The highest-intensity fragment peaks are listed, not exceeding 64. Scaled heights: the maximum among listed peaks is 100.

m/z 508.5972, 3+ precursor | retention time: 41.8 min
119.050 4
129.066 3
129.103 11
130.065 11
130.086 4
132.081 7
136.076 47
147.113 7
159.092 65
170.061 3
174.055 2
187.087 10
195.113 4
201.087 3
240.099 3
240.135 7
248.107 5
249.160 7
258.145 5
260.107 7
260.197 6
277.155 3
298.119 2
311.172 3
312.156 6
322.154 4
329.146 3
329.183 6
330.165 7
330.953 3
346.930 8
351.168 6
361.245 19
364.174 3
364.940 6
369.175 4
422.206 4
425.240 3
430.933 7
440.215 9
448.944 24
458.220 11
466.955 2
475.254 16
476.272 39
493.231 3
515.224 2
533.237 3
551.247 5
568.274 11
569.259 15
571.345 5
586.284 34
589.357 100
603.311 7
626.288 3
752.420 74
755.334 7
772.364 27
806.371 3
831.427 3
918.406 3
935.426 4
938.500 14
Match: KEAEQWYLDTLK (secure)
Mods: none
Mass error: +2.0 ppm
Share of listed intensity explained: 75%
Backbone bonds with an ion: 9 of 11
Organism: Homo sapiens
Neutral mass: 1522.770 Da
Stretches of unproven order: K1-E2, E4-Q5
Fragment matches: 147.11 (y1+ +K), 260.20 (y2+ +L), 361.25 (y3+ +T), 476.27 (y4+ +D), 589.36 (y5+ +L), 752.42 (y6+ +Y), 938.50 (y7+ +W), 258.15 (b2+ +KE), 329.18 (b3+ +A), 586.28 (b5+ +EQ), 772.36 (b6+ +W), 935.43 (b7+ +Y), 129.10 (y1-H2O+), 130.09 (y1-NH3+), 571.35 (y5-H2O+), 240.14 (b2-H2O+), 311.17 (b3-H2O+), 312.16 (b3-NH3+), 440.22 (b4-H2O+), 568.27 (b5-H2O+), 569.26 (b5-NH3+), 755.33 (b6-NH3+), 918.41 (b7-NH3+), 201.09 (internal EA), 249.16 (internal YL-CO), 277.16 (internal YL), 329.15 (internal AEQ), 330.17 (internal LDT), 493.23 (internal YLDT), 515.22 (internal AEQW), 136.08 (imm(Y)), 159.09 (imm(W))

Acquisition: Sample species: Homo sapiens. Digestion: trypsin. Tandem mass spectra were obtained by HCD.